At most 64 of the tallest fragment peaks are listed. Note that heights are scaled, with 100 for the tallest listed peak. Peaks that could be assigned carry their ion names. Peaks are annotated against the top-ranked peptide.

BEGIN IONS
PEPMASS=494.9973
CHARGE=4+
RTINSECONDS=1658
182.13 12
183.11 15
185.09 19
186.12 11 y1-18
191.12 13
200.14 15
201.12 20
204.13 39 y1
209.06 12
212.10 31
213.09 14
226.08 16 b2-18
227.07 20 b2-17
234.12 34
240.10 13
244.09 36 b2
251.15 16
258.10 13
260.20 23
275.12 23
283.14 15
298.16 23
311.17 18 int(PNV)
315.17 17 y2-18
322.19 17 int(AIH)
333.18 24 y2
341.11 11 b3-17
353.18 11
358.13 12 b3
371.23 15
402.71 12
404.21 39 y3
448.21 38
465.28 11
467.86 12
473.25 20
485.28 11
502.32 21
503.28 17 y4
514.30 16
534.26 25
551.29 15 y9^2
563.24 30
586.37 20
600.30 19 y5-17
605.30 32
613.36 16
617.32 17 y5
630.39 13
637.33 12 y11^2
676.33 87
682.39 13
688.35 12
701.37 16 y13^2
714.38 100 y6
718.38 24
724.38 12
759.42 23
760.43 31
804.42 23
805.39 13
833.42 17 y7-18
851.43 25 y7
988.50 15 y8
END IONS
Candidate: DQNFAGATAIHHPNVAEK[Carbamidomethyl]
Reliability: leaning, 65%
Alternatives: DQNFAGATAIHHPNVAE[Carbamidomethyl]K - doubtful, 5%
These differ only in where the modification sits.

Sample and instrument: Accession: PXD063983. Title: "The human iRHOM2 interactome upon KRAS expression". The sample derives from Homo sapiens. Experimental condition: material: cells (anti-HA immunoprecipitate); genotype: HA-iRhom2 wild type; treatment: GFP control; medium: DMEM high glucose with 10% FBS; extract: anti-HA pull-down, on-bead tryptic digest. The proteins had been digested by trypsin. The instrument was Q Exactive, and the fragmentation method was HCD.